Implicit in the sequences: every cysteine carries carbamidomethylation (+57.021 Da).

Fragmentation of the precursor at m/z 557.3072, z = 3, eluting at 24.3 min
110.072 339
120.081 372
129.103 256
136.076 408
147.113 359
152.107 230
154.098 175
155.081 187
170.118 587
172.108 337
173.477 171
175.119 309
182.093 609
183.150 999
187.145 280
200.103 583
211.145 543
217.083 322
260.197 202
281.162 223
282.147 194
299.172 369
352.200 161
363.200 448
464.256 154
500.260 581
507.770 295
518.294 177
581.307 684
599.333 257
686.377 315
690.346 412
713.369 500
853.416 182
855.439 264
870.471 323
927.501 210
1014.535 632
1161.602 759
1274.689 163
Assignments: 175.119 = y1 +R, 363.200 = y3 +ST, 500.260 = y4 +H, 599.333 = y5 +V, 713.369 = y6 +N, 927.501 = y7 +K[hydroxyisobutyryl], 464.256 = y7^2, 1014.535 = y8 +S, 507.770 = y8^2, 1161.602 = y9 +F, 581.307 = y9^2, 1274.689 = y10 +L, 686.377 = y11^2 +P, 200.103 = b2 +QA, 299.172 = b3 +V, 182.093 = b2-H2O, 281.162 = b3-H2O, 282.147 = b3-NH3, 172.108 = a2, 183.150 = int. PL-CO, 211.145 = int. PL, 110.072 = imm(H), 120.081 = imm(F)
Candidate: QAVPLFSK[hydroxyisobutyryl]NVHSTR, 90%
Chemical formula: C74H120N22O22
Calculated monoisotopic mass: 1668.8948 Da
Mass error: +3.0 ppm
Backbone bonds with an ion: 11 of 13
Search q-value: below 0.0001
Protein match: Apoptosis inhibitor 5 (Api5, O35841)
Measured neutral mass: 1668.900 Da
Residues the ladder does not order: Q1-A2, S12-T13

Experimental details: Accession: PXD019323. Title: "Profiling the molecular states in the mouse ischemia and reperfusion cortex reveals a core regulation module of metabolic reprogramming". Organism(s): Mus musculus. Peptides were produced with trypsin as the protease. Spectra were recorded on Q Exactive Plus using HCD fragmentation.